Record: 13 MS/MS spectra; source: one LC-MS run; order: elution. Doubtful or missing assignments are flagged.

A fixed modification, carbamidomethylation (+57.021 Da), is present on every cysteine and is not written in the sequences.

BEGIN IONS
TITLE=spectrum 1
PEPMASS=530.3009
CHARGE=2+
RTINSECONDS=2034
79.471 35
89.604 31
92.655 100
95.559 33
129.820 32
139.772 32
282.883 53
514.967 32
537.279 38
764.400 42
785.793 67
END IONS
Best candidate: VPVQVAYQR (confidence 90%)
Modified residues: none | Monoisotopic mass: 1058.5873 Da | Matched intensity: 16%
Matched peaks:
537.279: y_4
764.400: y_6

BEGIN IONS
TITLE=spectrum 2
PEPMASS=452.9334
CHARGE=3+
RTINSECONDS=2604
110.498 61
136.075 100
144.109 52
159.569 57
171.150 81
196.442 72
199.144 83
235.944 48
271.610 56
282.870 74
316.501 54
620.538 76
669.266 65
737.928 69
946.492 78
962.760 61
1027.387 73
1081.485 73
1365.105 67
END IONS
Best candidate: VVVITEELRNGK (confidence 60%); or something unlisted (confidence 40%)
Matched peaks:
171.150: a_2
199.144: b_2
946.492: y_8

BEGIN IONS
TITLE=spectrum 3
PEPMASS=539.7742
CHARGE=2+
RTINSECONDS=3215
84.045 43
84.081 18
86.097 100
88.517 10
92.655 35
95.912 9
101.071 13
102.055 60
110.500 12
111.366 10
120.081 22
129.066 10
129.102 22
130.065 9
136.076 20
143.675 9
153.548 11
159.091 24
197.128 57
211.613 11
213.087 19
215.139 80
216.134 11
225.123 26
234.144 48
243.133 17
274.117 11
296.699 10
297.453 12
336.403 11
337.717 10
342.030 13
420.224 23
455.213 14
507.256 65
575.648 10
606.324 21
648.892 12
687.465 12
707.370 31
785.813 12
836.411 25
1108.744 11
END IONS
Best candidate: ELETVSWSK (confidence 99%)
Modified residues: none | Monoisotopic mass: 1077.5342 Da | Matched intensity: 63%
Matched peaks:
84.045: imm. E-H2O
84.081: imm. K-NH3
86.097: imm. L/I
102.055: a_1
129.102: y_1-H2O
159.091: imm. W
215.139: a_2
216.134: y_2-H2O
225.123: b_2-H2O
234.144: y_2
243.133: b_2
274.117: internal SW
420.224: y_3
455.213: b_4-H2O
507.256: y_4
606.324: y_5
707.370: y_6
836.411: y_7

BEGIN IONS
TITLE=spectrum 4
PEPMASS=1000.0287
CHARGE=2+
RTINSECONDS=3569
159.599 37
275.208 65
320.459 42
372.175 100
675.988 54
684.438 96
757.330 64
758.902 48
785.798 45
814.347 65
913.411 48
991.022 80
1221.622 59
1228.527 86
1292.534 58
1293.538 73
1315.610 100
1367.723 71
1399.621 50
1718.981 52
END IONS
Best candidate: EIEIFPAERDDAPIQKK (confidence 90%)
Modified residues: none | Monoisotopic mass: 1998.0422 Da | Matched intensity: 40%
Matched peaks:
275.208: y_2
372.175: b_3
684.438: y_6
991.022: precursor-H2O^2
1315.610: b_11
1367.723: y_12

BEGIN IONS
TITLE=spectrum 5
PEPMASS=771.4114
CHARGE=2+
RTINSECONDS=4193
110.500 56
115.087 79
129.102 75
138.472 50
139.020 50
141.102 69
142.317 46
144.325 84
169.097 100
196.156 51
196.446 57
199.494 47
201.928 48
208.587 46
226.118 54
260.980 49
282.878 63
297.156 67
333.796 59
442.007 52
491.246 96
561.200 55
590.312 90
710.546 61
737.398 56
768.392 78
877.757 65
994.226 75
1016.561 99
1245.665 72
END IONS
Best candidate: APQASAAIEIVNETK (confidence 90%)
Modified residues: none | Monoisotopic mass: 1540.8097 Da | Matched intensity: 34%
Matched peaks:
129.102: y_1-H2O
141.102: a_2
169.097: b_2
297.156: b_3
491.246: y_4
590.312: y_5
1016.561: y_9
1245.665: y_12

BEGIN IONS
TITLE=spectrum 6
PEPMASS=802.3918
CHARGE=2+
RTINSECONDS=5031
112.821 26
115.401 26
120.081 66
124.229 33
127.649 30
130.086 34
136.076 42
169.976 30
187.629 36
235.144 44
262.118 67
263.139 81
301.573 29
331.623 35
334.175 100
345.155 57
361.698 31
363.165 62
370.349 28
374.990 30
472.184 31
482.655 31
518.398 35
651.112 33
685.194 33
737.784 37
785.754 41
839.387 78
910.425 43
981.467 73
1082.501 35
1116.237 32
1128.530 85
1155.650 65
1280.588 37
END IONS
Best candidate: FNTLFAAGNYSEAAK (confidence 90%)
Modified residues: none | Monoisotopic mass: 1602.7678 Da | Matched intensity: 41%
Matched peaks:
120.081: imm. F
130.086: y_1-NH3
136.076: imm. Y
262.118: b_2
345.155: b_3-H2O
363.165: b_3
839.387: y_8
910.425: y_9
981.467: y_10
1082.501: b_10-NH3
1128.530: y_11

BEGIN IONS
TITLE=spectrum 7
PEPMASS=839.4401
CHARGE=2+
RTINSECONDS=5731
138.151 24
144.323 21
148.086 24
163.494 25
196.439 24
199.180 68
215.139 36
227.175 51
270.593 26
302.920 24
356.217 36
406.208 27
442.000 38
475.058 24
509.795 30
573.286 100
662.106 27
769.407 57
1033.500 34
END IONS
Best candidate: IIEINYYPVPEAEK (confidence 90%)
Modified residues: none | Monoisotopic mass: 1676.8661 Da | Matched intensity: 45%
Matched peaks:
199.180: a_2
227.175: b_2
356.217: b_3
573.286: y_5
769.407: y_7

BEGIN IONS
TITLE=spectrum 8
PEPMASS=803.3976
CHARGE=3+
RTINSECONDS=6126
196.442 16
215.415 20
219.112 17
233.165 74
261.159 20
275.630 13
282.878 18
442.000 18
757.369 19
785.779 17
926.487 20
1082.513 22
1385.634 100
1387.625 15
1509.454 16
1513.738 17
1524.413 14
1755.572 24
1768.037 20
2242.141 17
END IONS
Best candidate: FISTDFALKPSDCPDTELPVR (confidence 60%); or something unlisted (confidence 40%)
Matched peaks:
219.112: internal FA
233.165: a_2
261.159: b_2
757.369: y_13^2
926.487: y_8
1385.634: y_12
1513.738: y_13

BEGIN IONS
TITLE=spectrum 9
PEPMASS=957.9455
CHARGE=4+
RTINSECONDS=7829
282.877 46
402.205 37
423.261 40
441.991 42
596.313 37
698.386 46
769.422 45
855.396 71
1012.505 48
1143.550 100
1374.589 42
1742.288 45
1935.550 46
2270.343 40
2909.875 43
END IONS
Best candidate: LVSLSEQNLVDCSRPEGNEGCNGGLMDQAFQYIK (confidence 60%); or something unlisted (confidence 40%)
Matched peaks:
423.261: y_3
698.386: y_5
769.422: y_6
1012.505: y_8
1143.550: y_9

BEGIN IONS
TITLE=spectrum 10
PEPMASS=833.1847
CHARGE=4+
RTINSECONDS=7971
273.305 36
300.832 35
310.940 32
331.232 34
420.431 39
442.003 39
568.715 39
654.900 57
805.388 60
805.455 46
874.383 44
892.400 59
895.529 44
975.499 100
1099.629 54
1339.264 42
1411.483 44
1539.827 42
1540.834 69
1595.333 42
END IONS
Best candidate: DSKLDYSTIPTVVFSHPPIGTVGLTEDEAIK (confidence 60%); or something unlisted (confidence 40%)
Matched peaks:
331.232: y_3
805.388: y_7
892.400: b_8-H2O
975.499: y_9
1539.827: y_15
1540.834: y_15 isotope

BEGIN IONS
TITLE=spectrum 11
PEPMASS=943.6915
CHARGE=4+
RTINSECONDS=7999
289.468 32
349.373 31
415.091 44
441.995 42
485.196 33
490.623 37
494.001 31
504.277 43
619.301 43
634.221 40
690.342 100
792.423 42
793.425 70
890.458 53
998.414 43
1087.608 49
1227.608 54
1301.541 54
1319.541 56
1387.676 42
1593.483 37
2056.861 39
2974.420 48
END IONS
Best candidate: DCGGWVHSVSFSPSGDQLAWVAHNSSITVADATQGK (confidence 60%); or something unlisted (confidence 40%)
Matched peaks:
485.196: internal PSGDQ
504.277: y_5
619.301: y_6
690.342: y_7
890.458: y_9
998.414: b_9
1301.541: b_12-H2O
1319.541: b_12
1387.676: y_27^2

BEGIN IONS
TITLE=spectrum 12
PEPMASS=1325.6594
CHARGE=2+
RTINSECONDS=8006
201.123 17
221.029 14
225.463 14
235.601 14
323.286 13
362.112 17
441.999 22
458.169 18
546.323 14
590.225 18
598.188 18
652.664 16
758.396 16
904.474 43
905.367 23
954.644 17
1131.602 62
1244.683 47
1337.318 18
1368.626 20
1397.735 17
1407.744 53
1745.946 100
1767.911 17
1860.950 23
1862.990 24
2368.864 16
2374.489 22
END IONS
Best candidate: VESNCSLDPLQYLNIEQTQATVK (confidence 90%)
Modified residues: only the fixed ones | Monoisotopic mass: 2649.2956 Da | Matched intensity: 55%
Matched peaks:
201.123: a_2
362.112: internal SNC
546.323: y_5
590.225: b_5
904.474: y_8
905.367: b_8
1131.602: y_10
1244.683: y_11
1407.744: y_12
1745.946: y_15

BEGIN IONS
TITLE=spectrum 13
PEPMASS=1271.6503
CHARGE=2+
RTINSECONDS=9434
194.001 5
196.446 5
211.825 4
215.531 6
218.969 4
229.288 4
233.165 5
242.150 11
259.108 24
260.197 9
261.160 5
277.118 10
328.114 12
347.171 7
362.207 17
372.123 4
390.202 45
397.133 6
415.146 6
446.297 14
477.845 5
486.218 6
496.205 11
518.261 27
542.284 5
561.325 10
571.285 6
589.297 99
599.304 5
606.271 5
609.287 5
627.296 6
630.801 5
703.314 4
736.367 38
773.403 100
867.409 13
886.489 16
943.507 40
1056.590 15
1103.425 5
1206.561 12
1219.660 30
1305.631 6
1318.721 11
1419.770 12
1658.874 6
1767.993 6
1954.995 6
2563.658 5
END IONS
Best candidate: (ac)-SFIQAFMQQTVYLGLPDDSVLK (confidence 99%)
Modified residues: acetylation on the N-terminus | Monoisotopic mass: 2541.2825 Da | Matched intensity: 85%
Matched peaks:
233.165: internal FI-CO
242.150: internal IQ
259.108: b_2-H2O
260.197: y_2
261.160: internal FI
277.118: b_2
328.114: internal PDD
347.171: internal QAF
362.207: a_3
390.202: b_3
415.146: internal PDDS
446.297: y_4
518.261: b_4
561.325: y_5
571.285: b_5-H2O
589.297: b_5
627.296: internal PDDSVL
736.367: b_6
773.403: y_7
867.409: b_7
886.489: y_8
943.507: y_9
1056.590: y_10
1206.561: b_10-H2O
1219.660: y_11
1305.631: b_11-H2O
1318.721: y_12
1419.770: y_13
1658.874: y_15-NH3

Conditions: The analysed material came from Sparus aurata. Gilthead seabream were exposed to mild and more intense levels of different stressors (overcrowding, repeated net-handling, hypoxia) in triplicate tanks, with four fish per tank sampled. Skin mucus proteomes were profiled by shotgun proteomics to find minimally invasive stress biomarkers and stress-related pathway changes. Recorded for this sample: material: skin mucus; treatment: hypoxia. Protease for the digest: trypsin. These spectra were measured on Q Exactive.